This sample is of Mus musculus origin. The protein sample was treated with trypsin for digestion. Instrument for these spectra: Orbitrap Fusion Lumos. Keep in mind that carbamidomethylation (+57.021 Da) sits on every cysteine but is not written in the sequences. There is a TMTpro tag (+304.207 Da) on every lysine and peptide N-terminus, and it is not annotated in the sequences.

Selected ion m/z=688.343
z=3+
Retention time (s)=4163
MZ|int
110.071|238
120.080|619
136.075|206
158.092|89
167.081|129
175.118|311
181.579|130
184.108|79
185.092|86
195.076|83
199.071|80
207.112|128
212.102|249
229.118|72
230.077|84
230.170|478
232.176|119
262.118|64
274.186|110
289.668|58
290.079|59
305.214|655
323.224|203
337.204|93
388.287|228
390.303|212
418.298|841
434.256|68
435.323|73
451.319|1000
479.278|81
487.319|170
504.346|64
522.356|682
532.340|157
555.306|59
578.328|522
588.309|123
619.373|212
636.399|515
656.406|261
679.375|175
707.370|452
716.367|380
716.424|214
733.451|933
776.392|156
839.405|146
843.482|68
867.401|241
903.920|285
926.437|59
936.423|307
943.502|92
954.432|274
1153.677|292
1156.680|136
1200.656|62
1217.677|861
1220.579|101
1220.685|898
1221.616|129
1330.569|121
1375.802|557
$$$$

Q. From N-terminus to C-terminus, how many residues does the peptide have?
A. A total of 12 residues.

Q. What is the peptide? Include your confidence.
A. LCECSFNDPNAK [0.99]

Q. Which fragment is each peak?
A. y1 at 451.319, y2 at 522.356, y3 at 636.399, y4 at 733.451, b1 at 418.298, b2 at 578.328, b3 at 707.370, b4 at 867.401, b5 at 954.432, b8 at 1330.569, y2-18 at 504.346, y3-17 at 619.373, y4-17 at 716.424, b5-18 at 936.423, a1 at 390.303, a3 at 679.375, a4 at 839.405, a5 at 926.437, int PN-28 at 184.108, int PN at 212.102, int ND at 230.077, int FN at 262.118, int CE at 290.079, F immonium at 120.080, tag ion at 305.214

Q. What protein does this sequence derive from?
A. Zinc finger RNA-binding protein (Zfr, O88532), residues 586 to 597.